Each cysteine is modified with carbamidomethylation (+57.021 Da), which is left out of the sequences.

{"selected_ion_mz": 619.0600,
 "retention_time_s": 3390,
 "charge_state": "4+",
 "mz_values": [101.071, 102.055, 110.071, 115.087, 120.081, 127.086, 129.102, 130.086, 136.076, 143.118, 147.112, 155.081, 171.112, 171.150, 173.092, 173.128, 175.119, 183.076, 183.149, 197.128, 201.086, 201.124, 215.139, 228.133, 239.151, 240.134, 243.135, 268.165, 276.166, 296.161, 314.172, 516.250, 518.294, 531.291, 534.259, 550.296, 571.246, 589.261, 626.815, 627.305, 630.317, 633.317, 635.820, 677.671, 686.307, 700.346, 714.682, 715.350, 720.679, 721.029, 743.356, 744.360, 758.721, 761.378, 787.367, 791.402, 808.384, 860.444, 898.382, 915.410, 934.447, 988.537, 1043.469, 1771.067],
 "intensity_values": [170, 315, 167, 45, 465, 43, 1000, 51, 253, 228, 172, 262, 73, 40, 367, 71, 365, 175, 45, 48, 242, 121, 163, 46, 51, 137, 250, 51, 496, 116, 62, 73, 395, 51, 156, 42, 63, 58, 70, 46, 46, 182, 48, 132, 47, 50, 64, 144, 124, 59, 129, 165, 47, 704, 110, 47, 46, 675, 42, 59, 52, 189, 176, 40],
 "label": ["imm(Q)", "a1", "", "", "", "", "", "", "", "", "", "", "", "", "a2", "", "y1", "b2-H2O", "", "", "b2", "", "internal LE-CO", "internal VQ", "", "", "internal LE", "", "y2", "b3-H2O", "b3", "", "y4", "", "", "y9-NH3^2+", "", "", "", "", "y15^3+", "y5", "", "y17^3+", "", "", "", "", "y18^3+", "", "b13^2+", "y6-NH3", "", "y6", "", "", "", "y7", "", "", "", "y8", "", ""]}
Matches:
* EALEAAEREETQQKVQDLETR, secure, 99%
Modifications: none
Error: +0.7 ppm
Matched intensity: 53%
Cleavages seen: 11 of 20
Neutral mass: 2472.211 Da

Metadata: Source species: Homo sapiens. Conditions of this sample: strain: primary human umbilical vein endothelial cells (HUVEC); material: cells; extract: nuclear protein fraction; treatment: untreated control; method: Q Exactive, data-dependent label-free. Enzyme: trypsin. Note that fragmentation was by HCD.